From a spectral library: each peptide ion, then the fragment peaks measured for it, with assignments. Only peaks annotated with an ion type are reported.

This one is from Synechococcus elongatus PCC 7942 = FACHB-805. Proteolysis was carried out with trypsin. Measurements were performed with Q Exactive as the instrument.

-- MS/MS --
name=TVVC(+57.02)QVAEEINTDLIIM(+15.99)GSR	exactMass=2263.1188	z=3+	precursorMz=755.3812
mass        norm. int.  Ion
101.071     17          imm Q
102.055     28          imm E
133.043     14          imm C(cam)
158.092     5           y(1)-17
171.113     4           int(VA)
173.092     4           int(AE-28)
173.128     100         a(2)
175.119     15          y(1)
183.113     7           b(2)-18
188.103     6           int(NT-28)
198.087     10          int(NT-18)
199.071     5           int(TD-18)
199.180     10          int(LI-28)
200.139     7           int(QV-28)
201.087     21          int(AE)
201.123     70          b(2)
216.098     21          int(NT)
217.082     6           int(TD)
227.175     6           int(LI)
228.134     16          int(QV)
229.118     5           int(DL)
231.097     4           int(EE-28)
232.111     6           int(VC(+57.02)-28)
241.082     7           int(EE-18)
245.124     5           y(2)-17
259.092     16          int(EE)
260.106     20          int(VC(+57.02))
262.151     4           y(2)
289.096     37          int(C(+57.02)Q)
290.149     5           y(5)^2
300.191     14          b(3)
312.155     4           int(TDL-18)
313.114     7           int(NTD-18)
319.172     33          y(3)
330.129     17          int(AEE)
330.164     6           int(TDL)
331.124     9           int(NTD)
388.165     46          int(VC(+57.02)Q)
402.209     17          y(4)-64
429.197     4           int(VAEE)
442.210     4           b(4)-18
444.210     6           int(INTD)
459.201     8           int(C(+57.02)QVA)
460.223     4           b(4)
466.207     27          y(4)
487.233     10          int(VVC(+57.02)Q)
515.293     49          y(5)-64
570.270     8           b(5)-18
579.292     58          y(5)
588.283     10          b(5)
628.377     36          y(6)-64
669.339     7           b(6)-18
687.353     13          b(6)
692.375     39          y(6)
740.376     5           b(7)-18
741.460     26          y(7)-64
758.386     8           b(7)
805.459     22          y(7)
856.488     27          y(8)-64
869.418     4           b(8)-18
887.428     8           b(8)
920.484     19          y(8)
957.535     19          y(9)-64
998.460     6           b(9)-18
1016.471    10          b(9)
1021.534    11          y(9)
1071.578    23          y(10)-64
1117.566    7           y(10)-18
1118.559    10          y(10)-17
1135.576    17          y(10)
Match confidence: confident